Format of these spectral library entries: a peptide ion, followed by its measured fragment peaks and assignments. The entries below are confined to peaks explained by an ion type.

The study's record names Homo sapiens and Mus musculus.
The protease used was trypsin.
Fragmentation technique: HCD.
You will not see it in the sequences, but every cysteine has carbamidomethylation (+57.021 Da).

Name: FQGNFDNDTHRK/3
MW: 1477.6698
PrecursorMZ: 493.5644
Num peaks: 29
101.07 2 immonium Q
110.07 17 immonium H
120.08 100 immonium F
129.10 9 y(1)-H2O+
130.09 5 y(1)-NH3+
147.11 6 y(1)+
158.09 1 internal QG-CO
172.07 7 internal GN
186.09 4 internal QG
259.11 5 b(2)-NH3+
271.16 2 y(4)++
276.13 4 b(2)+
303.21 4 y(2)+
377.19 2 y(6)-NH3++
385.70 4 y(6)++
440.27 4 y(3)+
443.21 2 y(7)++
516.75 4 y(8)++
541.32 9 y(4)+
573.77 2 y(9)++
593.76 2 y(10)-NH3++
594.27 2 b(5)+
602.28 5 y(10)++
656.35 3 y(5)+
753.37 2 y(6)-NH3+
770.39 6 y(6)+
868.40 2 y(7)-NH3+
885.42 6 y(7)+
1032.49 2 y(8)+
Conf.: 99%

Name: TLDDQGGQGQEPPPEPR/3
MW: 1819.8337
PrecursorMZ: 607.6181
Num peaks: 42
101.07 11 immonium Q
102.06 9 immonium E
158.09 3 y(1)-NH3+
175.12 7 y(1)+
186.09 16 internal QG
187.14 40 a(2)+
195.11 4 internal PP
209.09 4 internal EP-H2O
215.14 16 b(2)+
227.10 1 internal EP
230.11 1 internal QE-CO
231.06 2 internal DD
243.11 4 internal QGG
244.09 3 internal DQ
249.64 3 y(4)++
258.11 4 internal QE
272.17 32 y(2)+
297.12 2 internal GQE-H2O
298.16 33 y(5)++
300.13 2 internal GGQG
315.13 4 internal GQE
324.16 4 internal EPP
330.17 4 b(3)+
346.69 49 y(6)++
359.12 3 internal DDQ
371.17 2 internal QGGQ
421.21 6 internal EPPP
445.19 6 b(4)+
498.27 25 y(4)+
555.24 3 b(5)-H2O+
573.25 4 b(5)+
595.32 38 y(5)+
612.26 2 b(6)-H2O+
669.28 3 b(7)-H2O+
675.35 3 y(6)-NH3+
692.37 100 y(6)+
797.34 2 b(8)-H2O+
798.32 2 b(8)-NH3+
803.41 6 y(7)-H2O+
815.35 3 b(8)+
821.41 11 y(7)+
1006.49 2 y(9)+
Conf.: 99%

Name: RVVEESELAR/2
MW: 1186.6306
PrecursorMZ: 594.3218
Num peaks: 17
112.09 33 immonium R-NH3
157.11 14 y(1)-H2O+
158.09 28 y(1)-NH3+
175.12 89 y(1)+
229.13 11 y(2)-NH3+
359.24 18 y(3)+
575.32 11 y(5)+
585.81 100 prec-NH3++
613.33 14 b(5)+
801.42 19 a(7)+
829.41 58 b(7)+
914.49 11 a(8)+
932.48 18 y(8)+
942.49 16 b(8)+
985.53 13 a(9)+
1013.53 18 b(9)+
1031.55 38 y(9)+
Conf.: 99%